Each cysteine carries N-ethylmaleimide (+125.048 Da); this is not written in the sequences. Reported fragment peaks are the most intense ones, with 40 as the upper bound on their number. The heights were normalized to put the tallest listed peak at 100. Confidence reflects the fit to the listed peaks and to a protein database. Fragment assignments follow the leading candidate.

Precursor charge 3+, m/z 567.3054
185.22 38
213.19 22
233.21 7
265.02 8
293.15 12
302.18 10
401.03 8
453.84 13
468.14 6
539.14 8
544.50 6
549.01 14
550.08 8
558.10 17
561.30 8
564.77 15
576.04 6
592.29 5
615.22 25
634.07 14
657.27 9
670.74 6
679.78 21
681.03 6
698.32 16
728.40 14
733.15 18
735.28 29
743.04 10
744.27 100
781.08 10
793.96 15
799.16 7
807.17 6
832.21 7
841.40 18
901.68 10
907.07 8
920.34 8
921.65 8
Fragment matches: 615.22 (y10 2+); 679.78 (y11 2+ +E); 453.84 (y11 3+); 744.27 (y12 2+ +E); 793.96 (y13 2+ +V); 213.19 (b2 +LV); 901.68 (b8); 185.22 (a2); 564.77 (y9 2+ or b10 2+); 698.32 (b12-NH3 2+ or b12-H2O 2+); 561.30 (parent-H2O 3+)
Peptide matches:
* LVEETTDINLHFIR, very likely
Precursor mass error: +0.2 ppm | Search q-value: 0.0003 | Residues whose order the peaks leave open: T5-I8, N9-R14

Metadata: Cleavage enzyme: trypsin. Fragment spectra were generated by HCD and measured on Orbitrap Fusion Lumos. Low-resolution MS/MS; allow 0.5 m/z on fragment masses.